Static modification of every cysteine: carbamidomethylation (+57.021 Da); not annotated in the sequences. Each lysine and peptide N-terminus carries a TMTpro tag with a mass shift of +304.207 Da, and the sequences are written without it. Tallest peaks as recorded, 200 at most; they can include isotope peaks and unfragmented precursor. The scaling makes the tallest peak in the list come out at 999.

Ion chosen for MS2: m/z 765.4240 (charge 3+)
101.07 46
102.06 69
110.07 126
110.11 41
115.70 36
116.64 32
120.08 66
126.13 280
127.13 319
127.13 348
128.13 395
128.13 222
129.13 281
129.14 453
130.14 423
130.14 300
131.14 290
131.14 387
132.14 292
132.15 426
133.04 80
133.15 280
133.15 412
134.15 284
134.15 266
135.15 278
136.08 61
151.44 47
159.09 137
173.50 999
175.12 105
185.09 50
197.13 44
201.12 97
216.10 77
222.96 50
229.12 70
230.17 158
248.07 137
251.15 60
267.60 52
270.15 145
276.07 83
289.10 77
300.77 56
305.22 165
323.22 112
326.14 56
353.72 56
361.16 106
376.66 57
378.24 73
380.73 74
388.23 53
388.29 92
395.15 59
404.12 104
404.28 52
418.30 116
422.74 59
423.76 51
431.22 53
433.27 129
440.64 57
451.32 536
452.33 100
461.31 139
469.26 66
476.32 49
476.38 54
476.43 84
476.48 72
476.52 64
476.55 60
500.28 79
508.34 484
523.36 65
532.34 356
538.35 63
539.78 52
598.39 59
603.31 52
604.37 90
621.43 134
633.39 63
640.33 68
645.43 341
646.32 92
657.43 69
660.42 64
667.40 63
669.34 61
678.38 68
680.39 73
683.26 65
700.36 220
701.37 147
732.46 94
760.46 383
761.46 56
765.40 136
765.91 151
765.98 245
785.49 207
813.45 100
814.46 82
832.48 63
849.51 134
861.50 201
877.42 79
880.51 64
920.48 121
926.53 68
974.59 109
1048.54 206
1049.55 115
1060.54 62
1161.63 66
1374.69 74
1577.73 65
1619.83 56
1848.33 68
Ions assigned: 175.12 (y1), 603.31 (y5), 700.36 (y6), 813.45 (y7), 926.53 (y8), 418.30 (b1), 532.34 (b3), 633.39 (b4), 732.46 (b5), 861.50 (b6), 974.59 (b7), 102.06 (imm E), 110.07 (imm H), 133.04 (imm C(cam)), 305.22 (tag ion), 126.13 (reporter), 127.13 (reporter), 127.13 (reporter), 128.13 (reporter), 128.13 (reporter), 129.13 (reporter), 129.14 (reporter), 130.14 (reporter), 130.14 (reporter), 131.14 (reporter), 131.14 (reporter), 132.14 (reporter), 132.15 (reporter), 133.15 (reporter), 133.15 (reporter), 134.15 (reporter), 134.15 (reporter), 135.15 (reporter), 701.37 (y6 iso1), 814.46 (y7 iso1)
Candidate peptides:
  LGGTVELPCHLLPPTTER	secure, 99%
Explained intensity: 46% | Cleavages seen: 11 of 17 | Protein: Nectin-2 (Nectin2, P32507) | Protein positions: 46-63 | Organism: Mus musculus | Observed mass: 2293.250 Da
Likely co-fragmented peptide: QVIDCQLADVNNLGK (3+), giving 451.32 (y1), 508.34 (y2), 621.43 (y3), 645.43 (b3), 760.46 (b4), 849.51 (y5), 920.48 (b5), 1048.54 (b6), 1161.63 (b7)

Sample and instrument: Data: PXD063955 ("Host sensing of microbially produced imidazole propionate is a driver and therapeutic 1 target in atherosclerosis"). This sample is of Mus musculus origin. The sample was digested using trypsin. Precursors were fragmented using HCD; instrument: Orbitrap Fusion.